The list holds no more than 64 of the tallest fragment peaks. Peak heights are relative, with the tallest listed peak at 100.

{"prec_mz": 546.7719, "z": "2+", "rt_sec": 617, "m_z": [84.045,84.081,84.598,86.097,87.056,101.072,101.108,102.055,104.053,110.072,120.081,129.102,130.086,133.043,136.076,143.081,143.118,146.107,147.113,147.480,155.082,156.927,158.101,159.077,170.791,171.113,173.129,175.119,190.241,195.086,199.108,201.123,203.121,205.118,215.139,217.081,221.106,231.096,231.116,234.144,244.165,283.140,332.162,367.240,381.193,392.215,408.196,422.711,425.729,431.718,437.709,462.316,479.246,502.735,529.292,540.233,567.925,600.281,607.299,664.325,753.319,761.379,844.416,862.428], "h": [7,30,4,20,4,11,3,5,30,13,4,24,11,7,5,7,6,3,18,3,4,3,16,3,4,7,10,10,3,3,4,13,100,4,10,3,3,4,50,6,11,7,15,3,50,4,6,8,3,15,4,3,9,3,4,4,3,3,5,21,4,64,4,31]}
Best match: MVTPGQSSASK
Confidence: very strong
Elemental formula: C44H77N13O17S
Monoisotopic mass: 1091.5281 Da
Precursor error: +1.0 ppm
Share of listed intensity explained: 74%
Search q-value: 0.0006
Neutral mass: 1091.529 Da
Stretches of unproven order: M1-V2, S8-A9
Fragment matches: 84.045 = immonium Q-NH3; 84.081 = immonium K-NH3; 101.072 = immonium Q; 101.108 = immonium K; 104.053 = immonium M; 129.102 = y1-H2O; 130.086 = y1-NH3; 147.113 = y1; 155.082 = PG internal; 159.077 = SA internal; 171.113 = TP-CO internal; 173.129 = VT-CO internal; 199.108 = TP internal; 201.123 = VT internal; 203.121 = a2; 231.116 = b2; 234.144 = y2; 283.140 = PGQ internal; 332.162 = b3; 381.193 = y8++; 392.215 = y4; 422.711 = y9-H2O++; 431.718 = y9++; 479.246 = y5; 607.299 = y6; 664.325 = y7; 761.379 = y8; 844.416 = y9-H2O; 862.428 = y9

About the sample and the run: The proteins underwent trypsin digestion. MS2 fragmentation method: HCD.